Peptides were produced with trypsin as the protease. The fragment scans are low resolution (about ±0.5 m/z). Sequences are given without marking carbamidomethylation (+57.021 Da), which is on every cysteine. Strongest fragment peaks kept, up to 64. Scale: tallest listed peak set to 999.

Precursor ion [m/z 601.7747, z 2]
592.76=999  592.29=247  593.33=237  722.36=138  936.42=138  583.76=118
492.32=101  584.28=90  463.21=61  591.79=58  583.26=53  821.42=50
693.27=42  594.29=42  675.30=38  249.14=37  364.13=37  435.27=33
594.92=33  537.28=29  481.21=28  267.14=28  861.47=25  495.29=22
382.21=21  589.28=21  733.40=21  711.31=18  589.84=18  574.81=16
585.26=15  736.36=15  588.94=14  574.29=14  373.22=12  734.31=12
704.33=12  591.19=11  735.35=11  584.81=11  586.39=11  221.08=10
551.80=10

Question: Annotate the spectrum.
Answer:
492.32,y4+
722.36,y6+ +ET
821.42,y7+ +V
936.42,y8+ +D
537.28,y9++ +H
267.14,b2+ +EH
382.21,b3+ +D
481.21,b4+ +V
711.31,b6+ +ET
249.14,b2-H2O+
364.13,b3-H2O+
463.21,b4-H2O+
592.29,b5-H2O+
693.27,b6-H2O+
592.76,parent-H2O++

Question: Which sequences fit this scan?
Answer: EHDVETPYGR - 0.99

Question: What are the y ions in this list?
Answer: y4, y6, y7, y8 and y9.

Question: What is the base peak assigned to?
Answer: At m/z 592.76 the ion is parent-H2O++, which denotes the whole peptide after loss of water.